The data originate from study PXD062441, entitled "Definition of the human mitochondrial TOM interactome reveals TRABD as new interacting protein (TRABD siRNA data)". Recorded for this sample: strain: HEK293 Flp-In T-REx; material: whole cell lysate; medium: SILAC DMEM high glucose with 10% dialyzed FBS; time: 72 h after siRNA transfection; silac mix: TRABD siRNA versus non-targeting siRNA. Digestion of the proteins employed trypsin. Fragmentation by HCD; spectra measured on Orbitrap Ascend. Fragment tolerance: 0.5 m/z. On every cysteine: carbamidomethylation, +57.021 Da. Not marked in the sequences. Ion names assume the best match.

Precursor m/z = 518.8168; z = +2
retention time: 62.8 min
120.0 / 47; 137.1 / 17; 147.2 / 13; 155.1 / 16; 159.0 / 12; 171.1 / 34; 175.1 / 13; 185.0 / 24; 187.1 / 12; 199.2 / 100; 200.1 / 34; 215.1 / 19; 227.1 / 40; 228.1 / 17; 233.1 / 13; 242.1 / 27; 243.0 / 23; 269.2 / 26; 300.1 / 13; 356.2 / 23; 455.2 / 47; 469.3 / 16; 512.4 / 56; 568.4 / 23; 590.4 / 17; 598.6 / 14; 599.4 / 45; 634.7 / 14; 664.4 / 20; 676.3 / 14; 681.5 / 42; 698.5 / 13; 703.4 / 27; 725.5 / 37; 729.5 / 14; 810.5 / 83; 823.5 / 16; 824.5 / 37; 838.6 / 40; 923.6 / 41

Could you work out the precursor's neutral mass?
Computed: 1035.619 Da. Method: (m/z − 1.00728) × 2.

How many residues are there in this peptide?
8 amino acid residues.

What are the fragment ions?
y1 +K(+8.01) 155.1, y2 +N 269.2, y3 +W 455.2, y4 +L 568.4, y5 +L 681.5, y6 +E 810.5, y7 +L 923.6, b2 +LL 227.1, b3 +E 356.2, b4 +L 469.3, y1-H2O 137.1, y5-NH3 664.4, a2 199.2, Imm-W 159.0

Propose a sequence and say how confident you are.
LLELLWNK(+8.01)
Chance of being right: 99%

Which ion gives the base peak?
Ion a2 is the peak at m/z 199.2: the first 2 residues (LL), charge 1+, minus CO.

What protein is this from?
COP9 signalosome complex subunit 5 (COPS5, Q92905), residues 237 to 244.

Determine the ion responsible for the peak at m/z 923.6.
Ion: y7. m/z: 923.6. Corresponds to the last 7 residues (LELLWNK), charge 1+.

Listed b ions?
b2, b3 and b4.